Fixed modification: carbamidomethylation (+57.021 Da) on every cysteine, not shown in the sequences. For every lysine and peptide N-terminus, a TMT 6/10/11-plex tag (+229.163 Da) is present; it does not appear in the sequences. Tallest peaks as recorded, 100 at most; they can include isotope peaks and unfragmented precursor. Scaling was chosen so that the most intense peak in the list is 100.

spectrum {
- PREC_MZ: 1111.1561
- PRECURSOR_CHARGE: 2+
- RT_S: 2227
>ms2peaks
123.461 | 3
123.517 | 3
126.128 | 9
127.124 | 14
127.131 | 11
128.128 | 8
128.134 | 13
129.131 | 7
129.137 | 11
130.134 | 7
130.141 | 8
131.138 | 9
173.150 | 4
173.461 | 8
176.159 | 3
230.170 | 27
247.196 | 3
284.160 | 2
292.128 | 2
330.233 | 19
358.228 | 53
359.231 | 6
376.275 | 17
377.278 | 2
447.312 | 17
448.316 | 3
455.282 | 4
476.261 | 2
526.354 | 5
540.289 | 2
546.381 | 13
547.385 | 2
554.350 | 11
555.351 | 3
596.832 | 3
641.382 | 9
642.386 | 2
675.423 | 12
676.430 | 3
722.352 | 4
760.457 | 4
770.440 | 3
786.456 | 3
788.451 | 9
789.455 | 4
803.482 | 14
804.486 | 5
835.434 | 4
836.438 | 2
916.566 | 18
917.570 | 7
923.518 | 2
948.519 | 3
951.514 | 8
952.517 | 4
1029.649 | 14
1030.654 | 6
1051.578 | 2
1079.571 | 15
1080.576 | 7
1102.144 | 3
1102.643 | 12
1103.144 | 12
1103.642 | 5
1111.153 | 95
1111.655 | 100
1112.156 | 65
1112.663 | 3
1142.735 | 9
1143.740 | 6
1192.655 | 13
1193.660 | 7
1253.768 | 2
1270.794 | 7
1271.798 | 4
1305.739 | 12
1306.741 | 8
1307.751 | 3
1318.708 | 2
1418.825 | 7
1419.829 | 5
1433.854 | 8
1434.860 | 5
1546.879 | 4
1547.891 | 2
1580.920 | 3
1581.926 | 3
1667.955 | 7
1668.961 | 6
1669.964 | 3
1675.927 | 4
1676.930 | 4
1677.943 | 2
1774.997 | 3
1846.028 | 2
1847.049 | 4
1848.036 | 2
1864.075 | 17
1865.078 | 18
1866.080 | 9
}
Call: QPVSFYQLLLQEVAK, high
Calculated mass: 2220.2924 Da | Precursor error: +2.4 ppm | Matched intensity: 95% | Bond coverage: 14 of 14 | Organism: Homo sapiens
Peak annotations: reporter ion 126.128, reporter ion 127.124, reporter ion 127.131, reporter ion 128.128, reporter ion 128.134, reporter ion 129.131, reporter ion 129.137, reporter ion 130.134, reporter ion 130.141, reporter ion 131.138, cleaved tag 230.170, int(PVS) 284.160, int(YQ) 292.128, a1+ 330.233, b1+ 358.228, b1+ M+1 359.231, y1+ 376.275, y1+ M+1 377.278, y2+ 447.312, y2+ M+1 448.316, b2+ 455.282, a3+ 526.354, y3+ 546.381, y3+ M+1 547.385, b3+ 554.350, b3+ M+1 555.351, b4+ 641.382, b4+ M+1 642.386, y4+ 675.423, y4+ M+1 676.430, int(PVSFYQ) 722.352, a5+ 760.457, b5-H2O+ 770.440, y5-NH3+ 786.456, b5+ 788.451, b5+ M+1 789.455, y5+ 803.482, y5+ M+1 804.486, y6+ 916.566, y6+ M+1 917.570, a6+ 923.518, b6+ 951.514, b6+ M+1 952.517, y7+ 1029.649, y7+ M+1 1030.654, a7+ 1051.578, b7+ 1079.571, b7+ M+1 1080.576, precursor-H2O++ 1102.144, precursor-NH3++ 1102.643, precursor-NH3++ M+1 1103.144, precursor-NH3++ M+2 1103.642, precursor++ 1111.153, precursor++ M+1 1111.655, precursor++ M+2 1112.156, precursor++ M+3 1112.663, y8+ 1142.735, y8+ M+1 1143.740, b8+ 1192.655, b8+ M+1 1193.660, y9-NH3+ 1253.768, y9+ 1270.794, y9+ M+1 1271.798, b9+ 1305.739, b9+ M+1 1306.741, b9+ M+2 1307.751, b10+ 1418.825, b10+ M+1 1419.829, y10+ 1433.854, y10+ M+1 1434.860, b11+ 1546.879, b11+ M+1 1547.891, y11+ 1580.920, y11+ M+1 1581.926, y12+ 1667.955, y12+ M+1 1668.961, y12+ M+2 1669.964, b12+ 1675.927, b12+ M+1 1676.930, b12+ M+2 1677.943, b13+ 1774.997, b14+ 1846.028, y14-NH3+ 1847.049, y14+ 1864.075, y14+ M+1 1865.078, y14+ M+2 1866.080

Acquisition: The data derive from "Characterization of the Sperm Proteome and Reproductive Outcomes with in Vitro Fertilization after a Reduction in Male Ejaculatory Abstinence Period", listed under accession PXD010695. Derived from Homo sapiens. Recorded for this sample: material: sperm from semen; clinical group: normal. Digestion: trypsin. Which instrument and fragmentation? Orbitrap Fusion and HCD.